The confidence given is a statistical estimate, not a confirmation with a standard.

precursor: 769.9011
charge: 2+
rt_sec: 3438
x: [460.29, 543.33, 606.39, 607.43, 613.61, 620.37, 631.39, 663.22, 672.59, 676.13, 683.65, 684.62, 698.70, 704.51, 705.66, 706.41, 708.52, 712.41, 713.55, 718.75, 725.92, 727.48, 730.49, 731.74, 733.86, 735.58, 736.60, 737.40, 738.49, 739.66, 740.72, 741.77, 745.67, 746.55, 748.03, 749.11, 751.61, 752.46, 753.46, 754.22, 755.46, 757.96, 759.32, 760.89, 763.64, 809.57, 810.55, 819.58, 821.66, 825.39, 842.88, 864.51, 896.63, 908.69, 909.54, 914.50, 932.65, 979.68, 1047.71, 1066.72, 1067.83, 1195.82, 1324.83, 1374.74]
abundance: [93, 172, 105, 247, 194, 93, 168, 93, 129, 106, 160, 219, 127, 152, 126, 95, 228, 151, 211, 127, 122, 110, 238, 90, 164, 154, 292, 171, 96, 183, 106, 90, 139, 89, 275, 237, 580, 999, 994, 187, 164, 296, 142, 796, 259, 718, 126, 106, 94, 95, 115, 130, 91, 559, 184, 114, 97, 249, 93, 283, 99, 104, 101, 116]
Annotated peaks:
ion	m/z
y4	460.29
y5	607.43
y6	708.52
y7	809.57
y8	908.69
y9	979.68
y10	1066.72
y11	1195.82
y12	1324.83
y13(2+)	713.55
b6	631.39
b7	730.49
b9	932.65
b7-H2O	712.41
b9-H2O	914.50
b13-H2O	1374.74
parent-H2O(2+)	760.89
y7 isotope	810.55
y8 isotope	909.54
y10 isotope	1067.83
What it could be:
#1 ITEESAVTTFEALK (99%)
Theoretical neutral mass: 1537.7876 Da; Intensity explained: 36%; Bonds covered: 10 of 13; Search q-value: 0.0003

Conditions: The sample was sourced from Mus musculus. Proteolytic enzyme: trypsin. Which instrument and fragmentation? Orbitrap Fusion Lumos and CID. Expect fragment mass errors of up to 0.5 m/z.